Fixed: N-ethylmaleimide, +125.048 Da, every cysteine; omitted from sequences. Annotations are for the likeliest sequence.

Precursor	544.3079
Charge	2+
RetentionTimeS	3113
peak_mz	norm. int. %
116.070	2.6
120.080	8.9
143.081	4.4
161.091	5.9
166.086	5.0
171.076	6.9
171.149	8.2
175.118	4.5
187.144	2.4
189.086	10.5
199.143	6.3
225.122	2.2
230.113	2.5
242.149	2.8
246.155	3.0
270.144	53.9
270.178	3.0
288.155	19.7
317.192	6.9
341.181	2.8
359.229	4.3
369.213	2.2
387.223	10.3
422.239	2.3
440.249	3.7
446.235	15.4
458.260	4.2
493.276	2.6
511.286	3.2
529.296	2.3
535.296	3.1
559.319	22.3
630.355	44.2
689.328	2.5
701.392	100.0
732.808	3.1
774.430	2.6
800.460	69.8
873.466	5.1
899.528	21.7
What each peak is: 143.081 = AA internal, 161.091 = a2, 171.076 = b2-H2O, 171.149 = VV-CO internal, 175.118 = y1, 189.086 = b2, 199.143 = VV internal, 242.149 = VAA internal, 246.155 = y2, 270.144 = b3-H2O, 270.178 = VVA internal, 288.155 = b3, 317.192 = y3, 359.229 = a4, 369.213 = b4-H2O, 387.223 = b4, 440.249 = b5-H2O, 446.235 = y4, 458.260 = b5, 511.286 = b6-H2O, 529.296 = b6, 559.319 = y5, 630.355 = y6, 701.392 = y7, 800.460 = y8, 899.528 = y9
Sequence: STVVAALEAAR
ID confidence: firm
Modifications: none
Formula: C46H82N14O16
Intensity explained: 90%
Cleavages seen: 9 of 10

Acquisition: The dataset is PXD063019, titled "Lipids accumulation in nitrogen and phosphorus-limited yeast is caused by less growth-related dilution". Species listed for the study: Yarrowia lipolytica and Rhodotorula toruloides. Experimental condition: strain: IFO0880; material: cells; method: label-free data-dependent acquisition, Orbitrap Fusion Lumos. Proteins were subjected to digestion with trypsin. Tandem mass spectra were obtained by HCD.